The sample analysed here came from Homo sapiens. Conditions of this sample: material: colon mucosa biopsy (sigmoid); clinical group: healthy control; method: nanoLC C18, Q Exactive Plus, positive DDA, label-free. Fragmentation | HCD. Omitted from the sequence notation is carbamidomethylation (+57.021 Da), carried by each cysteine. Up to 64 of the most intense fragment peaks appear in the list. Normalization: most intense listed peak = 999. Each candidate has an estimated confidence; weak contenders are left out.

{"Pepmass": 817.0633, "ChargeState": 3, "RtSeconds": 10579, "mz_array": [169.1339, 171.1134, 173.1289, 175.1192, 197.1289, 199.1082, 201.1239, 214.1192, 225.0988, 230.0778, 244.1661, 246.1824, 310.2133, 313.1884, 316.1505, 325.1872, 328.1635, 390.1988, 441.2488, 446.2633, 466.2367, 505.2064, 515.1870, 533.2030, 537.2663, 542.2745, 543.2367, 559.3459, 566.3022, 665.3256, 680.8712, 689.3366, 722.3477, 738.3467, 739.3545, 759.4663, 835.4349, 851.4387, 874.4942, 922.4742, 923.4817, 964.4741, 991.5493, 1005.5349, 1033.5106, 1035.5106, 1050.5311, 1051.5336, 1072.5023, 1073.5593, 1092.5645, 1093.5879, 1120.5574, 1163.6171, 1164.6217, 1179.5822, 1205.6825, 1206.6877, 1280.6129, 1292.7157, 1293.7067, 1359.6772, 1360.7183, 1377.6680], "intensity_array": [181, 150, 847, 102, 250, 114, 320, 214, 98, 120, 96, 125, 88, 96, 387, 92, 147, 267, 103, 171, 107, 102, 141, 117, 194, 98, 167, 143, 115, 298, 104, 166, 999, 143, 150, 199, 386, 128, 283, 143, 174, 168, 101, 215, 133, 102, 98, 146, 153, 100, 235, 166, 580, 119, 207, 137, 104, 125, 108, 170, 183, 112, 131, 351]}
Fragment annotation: 722.3477 = y8+ | 316.1505 = y3-NH3+ | 835.4349 = y9+ | 1377.6680 = y15+ | 665.3256 = y7+ | 390.1988 = y4+ | 537.2663 = y5+ | 964.4741 = y10+ | 689.3366 = y15++ | 1072.5023 = b10+ | 328.1635 = int NVN | 515.1870 = b5-H2O+ | 533.2030 = b5+ | 1280.6129 = y14+ | 441.2488 = int NVNI | 1035.5106 = y11+ | 505.2064 = a5+ | 313.1884 = int VNV | 325.1872 = int NIP
Proposed sequence: SDCGIVNVNIPTSGAEIGGAFGGEK
Conf.: 90%
PTMs: only the fixed ones
Molecular formula: C103H165N29O38S
Matched intensity: 36%
Bond coverage: 10 of 24
Protein: Alpha-aminoadipic semialdehyde dehydrogenase (ALDH7A1, P49419)